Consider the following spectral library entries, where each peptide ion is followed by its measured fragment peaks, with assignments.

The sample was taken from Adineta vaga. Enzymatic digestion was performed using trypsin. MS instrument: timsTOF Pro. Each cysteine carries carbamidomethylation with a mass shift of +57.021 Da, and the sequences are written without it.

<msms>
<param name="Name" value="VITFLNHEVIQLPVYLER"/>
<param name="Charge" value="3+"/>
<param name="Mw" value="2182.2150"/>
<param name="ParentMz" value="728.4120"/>
<mz_values>242.1509 358.1797 417.2444 443.2662 494.2314 513.2942 527.2869 527.7936 561.8271 565.3271 580.3120 585.3162 598.3299 602.3206 606.7816 613.3071 641.3030 643.9594 679.3805 696.0317 730.0278 730.4070 740.3780 742.3508 759.4019 776.4211 776.4321 778.4412 785.9214 797.4700 805.3842 825.4602 834.4431 841.4219 889.5154 904.9509 927.4993 954.5038 977.9665 978.5323 1000.9979 1001.5583 1005.9699 1017.5729 1035.0734 1053.5760 1082.5601 1131.6664 1131.7261 1166.6608 1167.6248 1229.7181 1276.6990 1294.7211 1407.8000 1644.7993 1657.8085 1722.9521 1870.0238 1953.0476 1971.0702 2084.1489 2186.1299 4474.5864</mz_values>
<intensity_values>2 1 2 1 1 2 3 4 1 1 14 2 5 1 1 2 2 1 12 2 2 1 4 6 3 9 100 4 1 2 2 2 2 4 12 3 2 9 2 3 2 2 2 13 2 18 11 2 1 11 1 2 8 16 5 3 2 5 10 5 37 3 3 3</intensity_values>
<ion>"IQ internal" "" "y(3)+" "b(4)-H2O+" "" "" "b(9)++" "" "" "" "y(4)+" "" "" "PVYLE internal" "" "" "" "" "y(5)+" "" "" "" "" "" "y(6)-NH3+" "" "y(6)+" "" "" "a(7)+" "" "b(7)+" "" "" "y(7)+" "" "" "b(8)+" "" "" "" "" "" "y(8)+" "" "b(9)+" "" "" "" "b(10)+" "" "y(10)+" "b(11)-H2O+" "b(11)+" "b(12)+" "" "" "y(14)+" "y(15)+" "y(16)-H2O+" "y(16)+" "y(17)+" "" ""</ion>
</msms>
Probability: 0.99